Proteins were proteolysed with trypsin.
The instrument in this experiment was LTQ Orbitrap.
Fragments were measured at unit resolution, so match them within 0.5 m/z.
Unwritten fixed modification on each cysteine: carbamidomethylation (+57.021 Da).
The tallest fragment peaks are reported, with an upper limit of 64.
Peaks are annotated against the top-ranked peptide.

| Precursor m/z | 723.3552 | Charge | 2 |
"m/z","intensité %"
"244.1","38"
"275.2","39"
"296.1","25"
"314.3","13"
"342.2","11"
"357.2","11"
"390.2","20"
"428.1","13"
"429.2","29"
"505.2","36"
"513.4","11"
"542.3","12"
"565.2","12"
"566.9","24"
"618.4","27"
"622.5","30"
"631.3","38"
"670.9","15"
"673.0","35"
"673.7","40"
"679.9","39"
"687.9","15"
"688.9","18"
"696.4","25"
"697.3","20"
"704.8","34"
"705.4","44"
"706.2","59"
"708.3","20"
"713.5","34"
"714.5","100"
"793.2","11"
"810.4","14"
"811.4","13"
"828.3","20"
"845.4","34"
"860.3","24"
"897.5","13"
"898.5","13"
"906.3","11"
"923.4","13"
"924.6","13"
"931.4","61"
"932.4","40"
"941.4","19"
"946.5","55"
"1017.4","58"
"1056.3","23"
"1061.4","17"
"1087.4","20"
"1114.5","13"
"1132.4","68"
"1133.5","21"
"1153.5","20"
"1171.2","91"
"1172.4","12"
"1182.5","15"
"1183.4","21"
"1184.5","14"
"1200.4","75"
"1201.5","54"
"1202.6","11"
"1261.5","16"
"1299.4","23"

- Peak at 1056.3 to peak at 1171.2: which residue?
  Subtraction gives 114.9, which matches the residue mass of aspartate (D) (115.0).

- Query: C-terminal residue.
  K = lysine.

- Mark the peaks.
  275.2 -> y2 | 296.1 -> b3-H2O | 314.3 -> b3 | 390.2 -> y3 | 429.2 -> b4 | 505.2 -> y4 | 566.9 -> y10²⁺ | 618.4 -> y5 | 631.3 -> y11²⁺ | 679.9 -> y12²⁺ | 714.5 -> prec-H2O²⁺ | 810.4 -> b8-H2O | 828.3 -> b8 | 845.4 -> y7 | 923.4 -> b9-H2O | 941.4 -> b9 | 946.5 -> y8 | 1017.4 -> y9 | 1056.3 -> b10 | 1114.5 -> y10-H2O | 1132.4 -> y10 | 1133.5 -> y10 13C | 1153.5 -> b11-H2O | 1171.2 -> b11 | 1172.4 -> b11 13C | 1261.5 -> y11 | 1299.4 -> b12

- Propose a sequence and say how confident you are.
  - SPEDATNLIDDKK - secure, 99%

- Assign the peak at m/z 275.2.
  Peak at m/z 275.2, assigned y2: the last 2 residues (KK), charge 1+.